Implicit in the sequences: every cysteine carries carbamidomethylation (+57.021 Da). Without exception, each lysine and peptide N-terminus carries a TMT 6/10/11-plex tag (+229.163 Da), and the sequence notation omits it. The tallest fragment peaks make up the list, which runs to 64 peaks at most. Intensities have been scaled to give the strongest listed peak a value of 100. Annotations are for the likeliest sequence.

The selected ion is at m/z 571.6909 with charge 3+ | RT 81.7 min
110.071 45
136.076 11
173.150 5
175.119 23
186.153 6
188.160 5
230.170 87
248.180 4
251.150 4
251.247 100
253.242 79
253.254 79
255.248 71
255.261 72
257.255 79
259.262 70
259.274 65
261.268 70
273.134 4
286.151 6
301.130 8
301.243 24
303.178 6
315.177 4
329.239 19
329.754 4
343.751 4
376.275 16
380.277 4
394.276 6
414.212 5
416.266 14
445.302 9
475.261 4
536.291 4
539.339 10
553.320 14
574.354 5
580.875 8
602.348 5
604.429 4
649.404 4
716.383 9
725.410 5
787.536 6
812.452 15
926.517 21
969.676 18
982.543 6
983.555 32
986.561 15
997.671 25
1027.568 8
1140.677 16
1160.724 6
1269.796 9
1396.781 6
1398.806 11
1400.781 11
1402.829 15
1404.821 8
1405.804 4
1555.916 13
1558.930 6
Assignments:
175.119,y1 +R
303.178,y2 +Q
416.266,y3 +I
553.320,y4 +H
716.383,y5 +Y
926.517,y7 +PL
1027.568,y8 +T
329.239,b1 +V
343.751,b2++ +K
787.536,b3 +T
394.276,b3++
997.671,b5 +PL
580.875,b6++ +Y
649.404,b7++ +H
286.151,y2-NH3
536.291,y4-NH3
301.243,a1
414.212,LYH internal
110.071,H immonium
136.076,Y immonium
230.170,tag ion
ID: VKTPLYHIQR
Conf.: almost certain, 99%
Modifications: only the fixed ones
Formula: C74[13C]8H135N19[15N]2O18
Calculated monoisotopic mass: 1712.0503 Da
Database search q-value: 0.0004
Precursor neutral mass: 1712.051 Da
Stretches of unproven order: P4-L5

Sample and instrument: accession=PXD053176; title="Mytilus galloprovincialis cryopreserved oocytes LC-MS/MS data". The sample was prepared from Mytilus galloprovincialis. Recorded for this sample: material: oocytes; multiplexed conditions: seawater control, DMSO 1.5 M, ethylene glycol 1.5 M, each cryoprotectant with flash freezing or monitored slow freezing; fraction: 8. Digest: trypsin. Instrument of acquisition: LTQ Orbitrap Elite.